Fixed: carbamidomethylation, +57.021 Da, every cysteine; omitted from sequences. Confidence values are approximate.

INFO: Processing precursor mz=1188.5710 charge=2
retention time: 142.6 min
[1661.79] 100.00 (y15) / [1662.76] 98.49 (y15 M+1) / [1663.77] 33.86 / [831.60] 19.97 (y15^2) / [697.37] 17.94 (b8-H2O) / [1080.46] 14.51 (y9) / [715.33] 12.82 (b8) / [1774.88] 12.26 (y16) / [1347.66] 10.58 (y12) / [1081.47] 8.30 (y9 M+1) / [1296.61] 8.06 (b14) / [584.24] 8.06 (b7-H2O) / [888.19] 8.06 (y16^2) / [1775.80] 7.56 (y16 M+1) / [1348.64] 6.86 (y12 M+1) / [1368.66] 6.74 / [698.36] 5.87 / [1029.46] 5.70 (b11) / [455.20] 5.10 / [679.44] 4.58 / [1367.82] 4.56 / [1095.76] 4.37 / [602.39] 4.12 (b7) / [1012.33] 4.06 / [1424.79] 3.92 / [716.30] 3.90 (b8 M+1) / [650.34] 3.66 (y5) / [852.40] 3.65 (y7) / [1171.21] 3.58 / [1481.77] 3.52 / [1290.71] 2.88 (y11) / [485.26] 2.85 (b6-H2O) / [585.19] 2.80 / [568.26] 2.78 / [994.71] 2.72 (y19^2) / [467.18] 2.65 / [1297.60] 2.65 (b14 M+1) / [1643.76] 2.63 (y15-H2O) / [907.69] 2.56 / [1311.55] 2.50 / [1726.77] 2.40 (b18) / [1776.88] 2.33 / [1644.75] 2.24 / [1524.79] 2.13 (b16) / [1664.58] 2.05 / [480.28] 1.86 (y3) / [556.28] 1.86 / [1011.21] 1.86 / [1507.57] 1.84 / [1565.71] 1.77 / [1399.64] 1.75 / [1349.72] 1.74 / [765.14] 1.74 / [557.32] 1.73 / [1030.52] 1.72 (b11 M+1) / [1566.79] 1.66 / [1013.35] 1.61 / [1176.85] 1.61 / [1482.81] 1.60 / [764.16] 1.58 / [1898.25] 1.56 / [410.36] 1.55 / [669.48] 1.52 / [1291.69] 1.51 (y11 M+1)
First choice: ESATGGVIPGCGPLPMSDGLFWK
Confidence in the match: 0.99
Alternative assignments: n/a
Mods: only the fixed ones
Formula: C106H162N26O32S2
Theoretical neutral mass: 2375.1290 Da
Error: -0.6 ppm
Intensity explained: 75%
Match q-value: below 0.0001
Order taken from the database: E1-T4, G5-V7, P9-C11, P13-L14, P15-M16, S17-D18, G19-L20, F21-K23

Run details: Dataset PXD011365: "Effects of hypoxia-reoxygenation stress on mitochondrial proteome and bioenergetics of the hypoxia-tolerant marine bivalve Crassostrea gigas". The sample under study is from Magallana gigas. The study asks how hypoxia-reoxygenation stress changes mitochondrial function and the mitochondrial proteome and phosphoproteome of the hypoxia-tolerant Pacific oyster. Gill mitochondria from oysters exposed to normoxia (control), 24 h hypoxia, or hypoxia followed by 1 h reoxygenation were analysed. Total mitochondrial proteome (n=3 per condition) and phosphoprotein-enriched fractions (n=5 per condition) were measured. The sample: material: gill mitochondria; extract: phosphoprotein-enriched mitochondrial proteins. Protease: trypsin. For these spectra the fragmentation method was CID. MS2 resolution: low (0.5 m/z tolerance).